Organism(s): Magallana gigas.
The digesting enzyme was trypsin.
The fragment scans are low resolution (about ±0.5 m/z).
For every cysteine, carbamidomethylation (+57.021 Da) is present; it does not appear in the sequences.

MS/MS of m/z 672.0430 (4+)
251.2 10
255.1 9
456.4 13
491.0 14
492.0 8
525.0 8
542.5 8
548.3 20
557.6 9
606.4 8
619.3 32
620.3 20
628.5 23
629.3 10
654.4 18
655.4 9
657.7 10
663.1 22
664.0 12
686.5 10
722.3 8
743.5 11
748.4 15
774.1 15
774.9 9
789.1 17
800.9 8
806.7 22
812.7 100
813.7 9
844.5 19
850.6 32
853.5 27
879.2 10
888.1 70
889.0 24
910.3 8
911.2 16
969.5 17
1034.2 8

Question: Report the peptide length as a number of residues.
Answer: The peptide has 24 residues.

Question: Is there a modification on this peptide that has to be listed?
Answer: No.

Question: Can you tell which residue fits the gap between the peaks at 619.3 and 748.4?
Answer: The gap is 129.1, which matches glutamate (E), residue mass 129.0.

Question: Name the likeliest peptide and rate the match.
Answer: HLDGGKEEDQFDNSSDYEAGDKTK, probability 99%

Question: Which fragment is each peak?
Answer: 251.2 b2; 456.4 y8(2+); 525.0 b14(3+); 548.3 y5; 619.3 y6; 657.7 y12(2+); 686.5 b12(2+); 743.5 b13(2+); 748.4 y7; 774.1 y21(3+); 789.1 y14(2+); 812.7 y22(3+); 888.1 b16(2+); 910.3 y16(2+); 969.5 b17(2+); 1034.2 b18(2+)

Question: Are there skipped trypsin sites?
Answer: Total missed: 2 (after K6 and K22).

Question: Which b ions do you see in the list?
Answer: b2, b12, b13, b14, b16, b17 and b18.

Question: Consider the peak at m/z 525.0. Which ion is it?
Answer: m/z: 525.0 | Ion: b14(3+) | Description: the first 14 residues (HLDGGKEEDQFDNS), charge 3+